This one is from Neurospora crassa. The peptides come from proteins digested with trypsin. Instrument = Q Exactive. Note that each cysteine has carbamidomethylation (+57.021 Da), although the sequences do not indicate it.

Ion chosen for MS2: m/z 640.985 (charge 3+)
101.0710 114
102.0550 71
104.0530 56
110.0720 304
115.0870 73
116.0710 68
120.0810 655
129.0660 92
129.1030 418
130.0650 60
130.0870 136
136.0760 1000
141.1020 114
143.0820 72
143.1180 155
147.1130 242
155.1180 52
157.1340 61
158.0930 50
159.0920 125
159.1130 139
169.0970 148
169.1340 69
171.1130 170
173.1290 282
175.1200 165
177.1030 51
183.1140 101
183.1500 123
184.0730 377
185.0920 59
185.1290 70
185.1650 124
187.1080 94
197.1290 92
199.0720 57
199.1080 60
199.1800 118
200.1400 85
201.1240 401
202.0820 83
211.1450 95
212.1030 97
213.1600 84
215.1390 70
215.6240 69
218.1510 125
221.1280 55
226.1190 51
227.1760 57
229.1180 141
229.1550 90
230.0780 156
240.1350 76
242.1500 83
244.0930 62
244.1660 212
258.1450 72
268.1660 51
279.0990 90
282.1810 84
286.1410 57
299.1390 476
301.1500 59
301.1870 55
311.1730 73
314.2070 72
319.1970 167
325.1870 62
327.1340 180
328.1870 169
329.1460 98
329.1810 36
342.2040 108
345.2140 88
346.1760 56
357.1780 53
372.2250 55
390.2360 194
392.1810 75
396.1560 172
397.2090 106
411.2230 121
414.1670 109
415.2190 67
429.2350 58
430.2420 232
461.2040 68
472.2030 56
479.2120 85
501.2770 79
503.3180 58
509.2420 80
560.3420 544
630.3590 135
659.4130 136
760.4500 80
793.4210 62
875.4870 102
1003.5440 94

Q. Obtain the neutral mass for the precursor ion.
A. Multiplying (m/z − 1.00728) by 3 gives a neutral mass of 1919.933 Da.

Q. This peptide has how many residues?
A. It has 18 residues.

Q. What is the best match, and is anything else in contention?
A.
- YYSIYDLGADTVGIATAK - 90%

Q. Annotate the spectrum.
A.
147.1130  y1
218.1510  y2
319.1970  y3
390.2360  y4
503.3180  y5
560.3420  y6
659.4130  y7
760.4500  y8
875.4870  y9
1003.5440  y11
327.1340  b2
414.1670  b3
129.1030  y1-18
130.0870  y1-17
200.1400  y2-18
201.1240  y2-17
301.1870  y3-18
372.2250  y4-18
187.1080  y4-17^2
429.2350  y9-18^2
396.1560  b3-18
509.2420  b4-18
299.1390  a2
240.1350  internal-TVG-18
242.1500  internal-LGA
244.0930  internal-GAD
258.1450  internal-TVG
286.1410  internal-DLG
357.1780  internal-DLGA
392.1810  internal-IYD
479.2120  internal-SIYD
136.0760  imm(Y)